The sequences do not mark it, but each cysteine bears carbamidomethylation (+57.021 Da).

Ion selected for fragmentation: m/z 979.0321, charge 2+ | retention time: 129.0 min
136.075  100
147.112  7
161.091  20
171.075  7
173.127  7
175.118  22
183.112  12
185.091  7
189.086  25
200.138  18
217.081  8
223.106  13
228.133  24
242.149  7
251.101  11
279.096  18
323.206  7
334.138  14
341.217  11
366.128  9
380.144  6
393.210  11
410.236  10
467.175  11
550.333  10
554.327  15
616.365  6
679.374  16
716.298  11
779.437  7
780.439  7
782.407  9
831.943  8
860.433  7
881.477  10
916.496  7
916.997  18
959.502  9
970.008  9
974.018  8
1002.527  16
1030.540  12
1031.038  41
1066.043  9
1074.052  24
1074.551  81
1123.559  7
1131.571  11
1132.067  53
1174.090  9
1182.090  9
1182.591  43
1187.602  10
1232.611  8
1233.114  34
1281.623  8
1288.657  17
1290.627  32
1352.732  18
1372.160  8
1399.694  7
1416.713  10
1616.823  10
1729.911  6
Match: QVLSLQTLDVEDQEVLK
Certainty: 98%
Alternative assignments: n/a
PTMs: none
Formula: C85H145N21O31
Monoisotopic mass: 1956.0415 Da
Error: +4.1 ppm
Protein: Poly [ADP-ribose] polymerase (LOC115581324, A0A671UDR1)
Protein's organism: Sparus aurata
Measured neutral mass: 1956.050 Da
Peak annotations:
- y1, 147.112
- a2, 200.138
- b2, 228.133
- b3-H2O, 323.206
- b3, 341.217
- b4-H2O, 410.236
- y5, 616.365
- y7, 860.433
- y8, 959.502
- parent-H2O 2+, 970.008
- y10, 1187.602
- y11, 1288.657
- y12-NH3, 1399.694
- y12, 1416.713
- y14, 1616.823
- y15, 1729.911

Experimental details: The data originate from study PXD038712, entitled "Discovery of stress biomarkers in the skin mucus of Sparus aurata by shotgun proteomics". The specimen is from Sparus aurata. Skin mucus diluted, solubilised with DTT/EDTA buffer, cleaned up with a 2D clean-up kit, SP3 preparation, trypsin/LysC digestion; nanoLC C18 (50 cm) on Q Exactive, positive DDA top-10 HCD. Recorded for this sample: material: skin mucus; treatment: hypoxia. Digestion protease: trypsin. Data were collected on Q Exactive.